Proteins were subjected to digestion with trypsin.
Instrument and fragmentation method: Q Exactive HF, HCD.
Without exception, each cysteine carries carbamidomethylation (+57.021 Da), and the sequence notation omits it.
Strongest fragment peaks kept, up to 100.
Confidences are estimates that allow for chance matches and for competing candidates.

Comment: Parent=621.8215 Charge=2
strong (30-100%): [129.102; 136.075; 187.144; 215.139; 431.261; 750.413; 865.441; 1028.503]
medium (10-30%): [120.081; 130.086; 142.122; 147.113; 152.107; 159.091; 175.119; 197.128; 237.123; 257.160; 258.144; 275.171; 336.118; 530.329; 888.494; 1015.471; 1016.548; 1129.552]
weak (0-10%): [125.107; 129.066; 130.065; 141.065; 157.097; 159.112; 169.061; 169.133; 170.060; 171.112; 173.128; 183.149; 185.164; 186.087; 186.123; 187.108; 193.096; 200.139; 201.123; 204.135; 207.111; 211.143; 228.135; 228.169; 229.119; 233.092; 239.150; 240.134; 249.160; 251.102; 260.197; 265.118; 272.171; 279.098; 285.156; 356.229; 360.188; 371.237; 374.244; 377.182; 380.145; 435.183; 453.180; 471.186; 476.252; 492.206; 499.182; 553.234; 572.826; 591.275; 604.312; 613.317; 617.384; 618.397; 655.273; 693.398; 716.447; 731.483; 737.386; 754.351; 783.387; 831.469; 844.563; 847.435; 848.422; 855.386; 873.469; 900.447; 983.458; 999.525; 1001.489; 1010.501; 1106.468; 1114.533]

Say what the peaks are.
y1 147.113, y2 260.197, y6 737.386, y7 900.447, y8 1015.471, y9 1114.533, b2 228.169, b7 855.386, b8 983.458, y1-18 129.102, y1-17 130.086, y6-18^2 360.188, b2-17 211.143, prec-17^2 613.317, Imm-F 120.081, Imm-Y 136.075

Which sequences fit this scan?
KVDYSFDQIK 99%

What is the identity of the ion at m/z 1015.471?
m/z: 1015.471 | Ion: y8 | Description: the last 8 residues (DYSFDQIK), charge 1+

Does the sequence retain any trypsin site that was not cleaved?
The chain stayed uncut after K1, which makes 1.

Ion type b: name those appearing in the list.
b2, b7 and b8.